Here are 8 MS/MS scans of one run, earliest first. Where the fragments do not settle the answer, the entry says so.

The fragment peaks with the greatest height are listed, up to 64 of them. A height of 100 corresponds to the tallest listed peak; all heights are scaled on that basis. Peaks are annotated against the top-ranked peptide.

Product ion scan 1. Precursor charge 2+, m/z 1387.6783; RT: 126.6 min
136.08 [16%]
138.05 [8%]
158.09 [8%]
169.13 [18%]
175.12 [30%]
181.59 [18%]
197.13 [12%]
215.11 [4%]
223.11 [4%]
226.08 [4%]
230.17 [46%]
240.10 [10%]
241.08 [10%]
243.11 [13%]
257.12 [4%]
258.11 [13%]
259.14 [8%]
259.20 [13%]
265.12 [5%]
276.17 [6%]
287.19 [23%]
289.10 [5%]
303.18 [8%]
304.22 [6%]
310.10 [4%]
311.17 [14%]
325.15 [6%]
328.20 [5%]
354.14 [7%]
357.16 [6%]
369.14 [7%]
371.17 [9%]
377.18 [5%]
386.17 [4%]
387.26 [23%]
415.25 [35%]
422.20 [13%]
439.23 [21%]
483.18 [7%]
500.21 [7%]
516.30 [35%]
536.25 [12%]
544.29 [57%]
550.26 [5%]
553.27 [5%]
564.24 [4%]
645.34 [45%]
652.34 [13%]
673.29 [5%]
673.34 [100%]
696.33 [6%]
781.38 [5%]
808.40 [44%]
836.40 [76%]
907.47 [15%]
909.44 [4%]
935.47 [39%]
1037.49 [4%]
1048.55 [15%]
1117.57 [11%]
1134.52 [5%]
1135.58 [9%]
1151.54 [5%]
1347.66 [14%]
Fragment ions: 175.12 y1 +R; 276.17 y2 +T; 439.23 y3 +Y; 553.27 y4 +N; 652.34 y5 +V; 781.38 y6 +E; 909.44 y7 +Q; 1037.49 y8 +Q; 1151.54 y9 +N; 1347.66 y11 +PV; 287.19 b1 +[TMT6plex]-G; 415.25 b2 +Q; 544.29 b3 +E; 673.34 b4 +E; 836.40 b5 +Y; 935.47 b6 +V; 1048.55 b7 +L; 1135.58 b8 +S; 158.09 y1-NH3; 259.14 y2-NH3; 422.20 y3-NH3; 536.25 y4-NH3; 1134.52 y9-NH3; 1117.57 b8-H2O; 259.20 a1; 387.26 a2; 516.30 a3; 645.34 a4; 808.40 a5; 907.47 a6; 169.13 PV-CO internal; 197.13 PV internal; 215.11 NQ-CO internal; 240.10 QE-H2O internal; 243.11 NQ internal; 257.12 QQ internal; 258.11 QE internal; 265.12 YT internal; 311.17 PVN internal; 371.17 NQQ internal; 377.18 VNY internal; 386.17 QQE internal; 500.21 NQQE internal; 696.33 PVNQQE internal; 136.08 imm(Y); 230.17 tag ion
Likeliest peptide: [TMT6plex]-GQEEYVLSYEPVNQQEVNYTR
Confidence: 99%
Error: +0.8 ppm; Bonds covered: 18 of 20; From protein: Disks large homolog 1 (DLG1, A0A0B8RT03); Organism: Sus scrofa; Order not shown by the fragments: Y9-E10, P11-V12

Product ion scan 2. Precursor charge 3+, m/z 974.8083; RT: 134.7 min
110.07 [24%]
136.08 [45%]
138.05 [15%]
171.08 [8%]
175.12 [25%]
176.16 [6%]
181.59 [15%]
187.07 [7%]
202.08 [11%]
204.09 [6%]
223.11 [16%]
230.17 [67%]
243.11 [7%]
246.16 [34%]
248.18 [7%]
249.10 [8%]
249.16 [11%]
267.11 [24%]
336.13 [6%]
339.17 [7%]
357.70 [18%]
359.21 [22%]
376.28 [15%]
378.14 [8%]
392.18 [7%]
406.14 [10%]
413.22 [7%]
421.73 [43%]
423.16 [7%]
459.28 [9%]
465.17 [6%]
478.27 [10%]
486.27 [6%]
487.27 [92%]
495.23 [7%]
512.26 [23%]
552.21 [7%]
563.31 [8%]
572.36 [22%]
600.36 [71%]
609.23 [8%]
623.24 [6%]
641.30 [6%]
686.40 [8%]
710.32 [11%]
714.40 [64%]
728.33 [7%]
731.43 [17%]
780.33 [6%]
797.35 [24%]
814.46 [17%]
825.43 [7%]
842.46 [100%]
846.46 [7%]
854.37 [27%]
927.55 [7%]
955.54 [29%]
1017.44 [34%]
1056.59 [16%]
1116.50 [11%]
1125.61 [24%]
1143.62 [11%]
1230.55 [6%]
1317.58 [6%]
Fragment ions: 175.12 y1 +R; 246.16 y2 +A; 512.26 y4 +HE; 641.30 y5 +E; 728.33 y6 +S; 797.35 y7 +S[Dehydrated]; 854.37 y8 +G; 1017.44 y9 +Y; 1116.50 y10 +V; 1230.55 y11 +N; 1317.58 y12 +S; 359.21 b1 +[TMT6plex]-E; 487.27 b2 +Q; 600.36 b3 +I; 714.40 b4 +N; 842.46 b5 +Q; 955.54 b6 +L; 1056.59 b7 +T; 1143.62 b8 +S; 495.23 y4-NH3; 710.32 y6-H2O; 780.33 y7-NH3; 825.43 b5-NH3; 1125.61 b8-H2O; 459.28 a2; 572.36 a3; 686.40 a4; 814.46 a5; 927.55 a6; 187.07 DA internal; 202.08 SN internal; 243.11 NQ internal; 249.10 EH-H2O internal; 267.11 EH internal; 392.18 YID internal; 423.16 S[Dehydrated]SEH internal; 110.07 imm(H); 136.08 imm(Y); 230.17 tag ion
Likeliest peptide: [TMT6plex]-EQINQLTSYIDASNVYGS[Dehydrated]SEHEAR
Confidence: 55%
Not ruled out: [TMT6plex]-EQINQLTSYIDASNVYGSS[Dehydrated]EHEAR, 35%

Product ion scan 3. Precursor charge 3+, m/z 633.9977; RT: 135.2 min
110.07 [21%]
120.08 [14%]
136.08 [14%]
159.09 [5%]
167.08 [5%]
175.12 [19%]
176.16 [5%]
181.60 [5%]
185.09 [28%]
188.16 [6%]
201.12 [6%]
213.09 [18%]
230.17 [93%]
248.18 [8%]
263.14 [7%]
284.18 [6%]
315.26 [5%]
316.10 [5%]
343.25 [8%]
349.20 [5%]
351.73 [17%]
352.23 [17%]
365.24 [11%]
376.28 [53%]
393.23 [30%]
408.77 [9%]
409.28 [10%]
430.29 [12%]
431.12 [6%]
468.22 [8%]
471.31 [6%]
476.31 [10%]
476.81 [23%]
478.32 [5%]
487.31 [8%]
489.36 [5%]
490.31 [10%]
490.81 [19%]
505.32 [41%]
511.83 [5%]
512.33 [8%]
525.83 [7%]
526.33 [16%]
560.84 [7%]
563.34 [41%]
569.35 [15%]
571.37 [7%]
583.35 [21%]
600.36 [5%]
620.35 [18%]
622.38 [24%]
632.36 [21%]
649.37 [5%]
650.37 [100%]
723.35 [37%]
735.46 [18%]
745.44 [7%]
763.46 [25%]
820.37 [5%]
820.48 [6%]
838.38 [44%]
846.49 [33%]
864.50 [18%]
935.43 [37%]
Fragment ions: 376.28 y1 +K[TMT6plex]; 505.32 y2 +E; 620.35 y3 +D; 723.35 y4 +C; 838.38 y5 +D; 935.43 y6 +P; 468.22 y6(2+); 393.23 b1 +[TMT6plex]-Y; 563.34 b3 +LG; 650.37 b4 +S; 763.46 b5 +L; 864.50 b6 +T; 487.31 y2-H2O; 820.37 y5-H2O; 632.36 b4-H2O; 745.44 b5-H2O; 846.49 b6-H2O; 365.24 a1; 478.32 a2; 622.38 a4; 735.46 a5; 185.09 PD-CO internal; 201.12 SL internal; 213.09 PD internal; 316.10 PDC internal; 431.12 PDCD internal; 136.08 imm(Y); 230.17 tag ion
Likeliest peptide: [TMT6plex]-YLGSLTTPDCDEK[TMT6plex]
Confidence: 99%
Error: +0.6 ppm; Bonds covered: 11 of 12; Order not shown by the fragments: L2-G3

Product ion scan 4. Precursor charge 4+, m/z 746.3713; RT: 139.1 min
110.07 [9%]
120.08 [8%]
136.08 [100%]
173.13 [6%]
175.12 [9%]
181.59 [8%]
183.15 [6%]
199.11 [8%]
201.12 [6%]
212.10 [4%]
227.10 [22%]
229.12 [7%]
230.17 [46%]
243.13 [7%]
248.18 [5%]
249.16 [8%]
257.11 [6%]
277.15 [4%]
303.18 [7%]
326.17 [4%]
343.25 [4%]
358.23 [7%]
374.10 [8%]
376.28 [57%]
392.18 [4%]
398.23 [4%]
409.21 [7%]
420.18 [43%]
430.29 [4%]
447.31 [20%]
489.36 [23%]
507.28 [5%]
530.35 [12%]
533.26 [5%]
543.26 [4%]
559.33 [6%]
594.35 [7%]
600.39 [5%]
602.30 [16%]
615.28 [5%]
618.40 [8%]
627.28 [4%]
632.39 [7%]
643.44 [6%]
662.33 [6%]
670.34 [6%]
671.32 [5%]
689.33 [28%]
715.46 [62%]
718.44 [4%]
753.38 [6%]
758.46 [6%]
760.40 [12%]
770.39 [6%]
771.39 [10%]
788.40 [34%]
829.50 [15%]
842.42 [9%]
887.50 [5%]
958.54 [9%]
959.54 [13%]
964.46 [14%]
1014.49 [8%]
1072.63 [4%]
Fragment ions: 376.28 y1 +K[TMT6plex]; 447.31 y2 +A; 594.35 y3 +M[Oxidation]; 358.23 b1 +[TMT6plex]-Q; 602.30 b3 +ED; 689.33 b4 +S; 788.40 b5 +V; 1014.49 b7 +PE; 430.29 y2-NH3; 530.35 y3-CH4SO; 643.44 y4-CH4SO; 758.46 y5-CH4SO; 887.50 y6-CH4SO; 671.32 b4-H2O; 760.40 a5; 326.17 VPE internal; 230.17 tag ion
Likeliest peptide: [TMT6plex]-QEDSVPEVTVEDSGESLEDLM[Oxidation]AK[TMT6plex] selected as M+1
Confidence: 90%
Bonds covered: 8 of 22; Order not shown by the fragments: E2-D3, P6-E7, V8-L20

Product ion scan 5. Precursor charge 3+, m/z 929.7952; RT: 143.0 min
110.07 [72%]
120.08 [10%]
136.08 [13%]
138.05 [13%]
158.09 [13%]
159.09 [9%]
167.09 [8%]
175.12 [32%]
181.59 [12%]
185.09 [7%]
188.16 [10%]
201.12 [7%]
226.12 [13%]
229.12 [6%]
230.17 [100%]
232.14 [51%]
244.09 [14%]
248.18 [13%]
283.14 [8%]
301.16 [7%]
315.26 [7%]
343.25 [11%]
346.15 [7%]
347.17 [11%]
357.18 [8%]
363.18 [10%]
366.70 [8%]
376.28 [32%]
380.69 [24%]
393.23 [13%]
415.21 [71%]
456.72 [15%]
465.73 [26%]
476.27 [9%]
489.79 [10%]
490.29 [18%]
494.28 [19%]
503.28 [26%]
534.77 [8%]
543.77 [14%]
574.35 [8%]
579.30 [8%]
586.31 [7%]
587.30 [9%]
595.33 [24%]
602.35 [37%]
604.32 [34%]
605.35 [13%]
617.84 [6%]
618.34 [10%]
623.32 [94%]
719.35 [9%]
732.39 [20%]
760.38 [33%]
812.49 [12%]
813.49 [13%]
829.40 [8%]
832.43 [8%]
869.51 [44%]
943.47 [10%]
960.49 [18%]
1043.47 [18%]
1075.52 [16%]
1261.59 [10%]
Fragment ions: 175.12 y1 +R; 363.18 y3 +GM; 476.27 y4 +L; 604.32 y5 +Q; 719.35 y6 +D; 832.43 y7 +L; 960.49 y8 +Q; 1075.52 y9 +D; 1261.59 y10 +W; 393.23 b1 +[TMT6plex]-Y; 494.28 b2 +T; 623.32 b3 +E; 760.38 b4 +H; 380.69 b4(2+); 829.40 b5 +S[Dehydrated]; 415.21 b5(2+); 465.73 b6(2+) +T; 543.77 b8(2+) +VG; 158.09 y1-NH3; 346.15 y3-NH3; 587.30 y5-NH3; 943.47 y8-NH3; 456.72 b6-H2O(2+); 534.77 b8-H2O(2+); 595.33 a3; 732.39 a4; 201.12 TV internal; 229.12 LD internal; 244.09 DQ internal; 357.18 DQL internal; 110.07 imm(H); 136.08 imm(Y); 159.09 imm(W); 230.17 tag ion
Likeliest peptide: [TMT6plex]-YTEHS[Dehydrated]TVGLAQQWDQLDQLGMR
Confidence: 90%
Error: -0.4 ppm; Bonds covered: 16 of 21; From protein: Spectrin alpha chain, non-erythrocytic 1 (SPTAN1, A0A0B8RZ36); Organism: Sus scrofa; Order not shown by the fragments: V7-G8, L9-Q12, G20-M21

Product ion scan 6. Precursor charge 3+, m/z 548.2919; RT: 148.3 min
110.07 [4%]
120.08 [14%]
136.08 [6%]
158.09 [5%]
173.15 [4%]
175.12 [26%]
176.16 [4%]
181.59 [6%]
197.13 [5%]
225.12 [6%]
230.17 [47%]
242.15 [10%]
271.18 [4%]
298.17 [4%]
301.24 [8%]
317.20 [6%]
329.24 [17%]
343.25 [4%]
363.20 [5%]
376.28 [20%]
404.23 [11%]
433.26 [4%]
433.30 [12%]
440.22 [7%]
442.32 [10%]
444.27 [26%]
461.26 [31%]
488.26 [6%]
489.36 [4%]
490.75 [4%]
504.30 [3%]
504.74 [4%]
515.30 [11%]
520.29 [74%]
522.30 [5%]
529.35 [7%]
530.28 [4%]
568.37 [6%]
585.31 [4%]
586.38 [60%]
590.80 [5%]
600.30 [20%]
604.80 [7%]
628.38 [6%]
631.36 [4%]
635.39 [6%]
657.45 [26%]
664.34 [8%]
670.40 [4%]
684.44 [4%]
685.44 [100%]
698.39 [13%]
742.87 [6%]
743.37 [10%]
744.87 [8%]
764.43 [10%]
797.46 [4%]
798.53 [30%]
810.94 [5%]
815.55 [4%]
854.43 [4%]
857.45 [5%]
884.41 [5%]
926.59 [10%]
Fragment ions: 175.12 y1 +R; 522.30 y4 +SFL; 635.39 y5 +I; 764.43 y6 +E; 600.30 y10(2+); 329.24 b1 +[TMT6plex]-V; 444.27 b2 +D; 515.30 b3 +A; 628.38 b4 +L; 158.09 y1-NH3; 271.18 y2-NH3; 504.30 y4-H2O; 884.41 y7-NH3; 301.24 a1; 120.08 imm(F); 230.17 tag ion
Likeliest peptide: [TMT6plex]-VDALNDEISFLR, carrying a sodium ion in place of a proton (+21.982 Da) at an undetermined site
Confidence: 90%

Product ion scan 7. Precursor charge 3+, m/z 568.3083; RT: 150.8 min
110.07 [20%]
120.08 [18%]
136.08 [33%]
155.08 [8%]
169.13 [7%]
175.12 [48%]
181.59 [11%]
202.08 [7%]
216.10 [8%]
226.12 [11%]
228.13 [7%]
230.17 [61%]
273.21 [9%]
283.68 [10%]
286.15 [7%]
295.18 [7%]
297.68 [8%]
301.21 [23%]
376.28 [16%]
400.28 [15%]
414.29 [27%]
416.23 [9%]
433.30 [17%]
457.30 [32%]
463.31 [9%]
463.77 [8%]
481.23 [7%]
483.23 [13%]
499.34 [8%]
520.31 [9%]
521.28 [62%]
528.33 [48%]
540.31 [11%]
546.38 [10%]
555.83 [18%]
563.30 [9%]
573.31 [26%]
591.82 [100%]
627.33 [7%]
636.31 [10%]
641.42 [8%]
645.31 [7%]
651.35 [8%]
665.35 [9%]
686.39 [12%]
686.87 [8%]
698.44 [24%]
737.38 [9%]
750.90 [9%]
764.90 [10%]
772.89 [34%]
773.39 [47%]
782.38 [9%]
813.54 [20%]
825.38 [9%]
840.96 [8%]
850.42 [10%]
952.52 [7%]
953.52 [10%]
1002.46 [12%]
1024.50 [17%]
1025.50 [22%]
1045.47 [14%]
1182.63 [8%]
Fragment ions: 175.12 y1 +R; 521.28 y4 +FAQ; 645.31 y11(2+); 301.21 b1 +[TMT6plex]-A; 414.29 b2 +L; 528.33 b3 +N; 641.42 b4 +L; 698.44 b5 +G; 1182.63 b9; 286.15 y2-NH3; 825.38 y7-NH3; 1045.47 y9-NH3; 636.31 y11-H2O(2+); 273.21 a1; 120.08 imm(F); 136.08 imm(Y); 230.17 tag ion
Likeliest peptide: [TMT6plex]-ALNLGYALDFAQR with a sodium ion in place of a proton (+21.982 Da) (unlocalised)
Confidence: 90%

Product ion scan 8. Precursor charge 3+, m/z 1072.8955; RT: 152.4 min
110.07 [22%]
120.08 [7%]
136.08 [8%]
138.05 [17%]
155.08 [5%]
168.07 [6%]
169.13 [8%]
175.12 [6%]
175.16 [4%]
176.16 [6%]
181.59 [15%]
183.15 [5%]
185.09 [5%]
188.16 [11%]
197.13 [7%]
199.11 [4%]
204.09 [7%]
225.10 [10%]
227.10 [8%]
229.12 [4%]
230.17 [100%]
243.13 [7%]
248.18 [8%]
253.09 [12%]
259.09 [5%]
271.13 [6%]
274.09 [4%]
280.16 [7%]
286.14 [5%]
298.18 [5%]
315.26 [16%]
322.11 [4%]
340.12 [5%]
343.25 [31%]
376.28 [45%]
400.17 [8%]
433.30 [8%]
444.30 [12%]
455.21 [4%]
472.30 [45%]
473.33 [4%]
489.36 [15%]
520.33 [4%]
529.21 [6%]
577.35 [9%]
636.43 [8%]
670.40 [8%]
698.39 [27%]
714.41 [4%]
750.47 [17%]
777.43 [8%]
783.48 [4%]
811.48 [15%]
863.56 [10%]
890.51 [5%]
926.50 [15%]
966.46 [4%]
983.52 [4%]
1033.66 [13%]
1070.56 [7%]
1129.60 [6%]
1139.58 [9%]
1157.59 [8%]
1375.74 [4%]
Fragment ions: 376.28 y1 +K[TMT6plex]; 489.36 y2 +I; 636.43 y3 +F; 750.47 y4 +N; 863.56 y5 +I; 1033.66 y7 +GL; 343.25 b1 +[TMT6plex]-I; 472.30 b2 +E; 698.39 b4 +PE; 811.48 b5 +L; 926.50 b6 +D; 983.52 b7 +G; 1070.56 b8 +S; 1157.59 b9 +S; 1139.58 b9-H2O; 315.26 a1; 444.30 a2; 670.40 a4; 783.48 a5; 1129.60 a9; 169.13 PV-CO internal; 185.09 SP internal; 197.13 PV internal; 199.11 EP-CO internal; 225.10 SH internal; 227.10 EP internal; 229.12 LD internal; 243.13 EL internal; 253.09 HD internal; 280.16 PVT-H2O internal; 286.14 LDG internal; 298.18 PVT internal; 322.11 SHD-H2O internal; 340.12 SHD internal; 455.21 PELD internal; 110.07 imm(H); 120.08 imm(F); 230.17 tag ion
Likeliest peptide: [TMT6plex]-IEPELDGSSPVTSHDSSTN[Deamidated]GLINFIK[TMT6plex]
Confidence: 90%
Error: +1.3 ppm; Bonds covered: 14 of 25; Order not shown by the fragments: P3-E4, P10-N19, G20-L21

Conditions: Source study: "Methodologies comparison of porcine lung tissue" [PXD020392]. Sample: Sus scrofa domesticus. Sample conditions: material: lung tissue; tmt mix: control and hydrogen sulfide inhalation lung samples; fraction: fraction 4. Peptides were generated by digestion with trypsin. Which instrument and fragmentation? Orbitrap Fusion Lumos and HCD.